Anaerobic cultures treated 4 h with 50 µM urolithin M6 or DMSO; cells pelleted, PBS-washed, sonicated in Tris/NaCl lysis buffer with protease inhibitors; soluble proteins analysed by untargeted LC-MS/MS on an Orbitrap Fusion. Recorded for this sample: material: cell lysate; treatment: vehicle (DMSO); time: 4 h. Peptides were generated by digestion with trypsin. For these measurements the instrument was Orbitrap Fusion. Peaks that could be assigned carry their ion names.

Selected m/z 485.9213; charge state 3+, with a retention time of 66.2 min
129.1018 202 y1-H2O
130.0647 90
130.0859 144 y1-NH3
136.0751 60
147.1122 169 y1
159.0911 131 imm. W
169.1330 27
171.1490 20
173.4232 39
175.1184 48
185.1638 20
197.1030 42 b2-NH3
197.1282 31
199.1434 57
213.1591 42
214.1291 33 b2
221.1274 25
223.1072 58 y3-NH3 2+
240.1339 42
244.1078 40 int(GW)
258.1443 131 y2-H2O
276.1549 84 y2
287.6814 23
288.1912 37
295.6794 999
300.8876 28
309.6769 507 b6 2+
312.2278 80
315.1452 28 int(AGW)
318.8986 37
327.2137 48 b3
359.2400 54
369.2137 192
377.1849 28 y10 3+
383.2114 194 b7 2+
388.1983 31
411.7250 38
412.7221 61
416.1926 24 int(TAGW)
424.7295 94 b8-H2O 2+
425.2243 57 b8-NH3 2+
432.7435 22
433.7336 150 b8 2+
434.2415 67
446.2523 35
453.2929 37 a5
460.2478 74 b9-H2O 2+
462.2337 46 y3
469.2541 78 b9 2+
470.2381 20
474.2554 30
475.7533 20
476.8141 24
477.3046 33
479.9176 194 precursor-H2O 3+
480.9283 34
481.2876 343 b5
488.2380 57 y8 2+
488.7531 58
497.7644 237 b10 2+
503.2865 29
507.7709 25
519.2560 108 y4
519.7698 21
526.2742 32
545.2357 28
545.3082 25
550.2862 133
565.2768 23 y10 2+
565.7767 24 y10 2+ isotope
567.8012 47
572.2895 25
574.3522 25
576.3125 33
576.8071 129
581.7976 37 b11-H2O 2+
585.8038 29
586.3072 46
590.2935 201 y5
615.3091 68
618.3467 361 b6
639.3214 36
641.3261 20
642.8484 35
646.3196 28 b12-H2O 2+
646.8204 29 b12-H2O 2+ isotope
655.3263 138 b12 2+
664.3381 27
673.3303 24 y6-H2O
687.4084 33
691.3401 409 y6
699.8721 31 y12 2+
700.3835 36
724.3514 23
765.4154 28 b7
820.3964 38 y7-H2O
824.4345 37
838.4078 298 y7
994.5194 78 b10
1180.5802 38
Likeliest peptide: GRLPGHFTAGWEK
Probability: 99%
Alternative assignments: none in contention
Modifications: none
Elemental formula: C67H98N20O17
Precursor mass error: +0.1 ppm
Matched intensity: 60%
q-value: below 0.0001
From protein: Putative dipeptidase (CLOSTASPAR_03658, C0D318)
Location: 187-199
Organism: [Clostridium] asparagiforme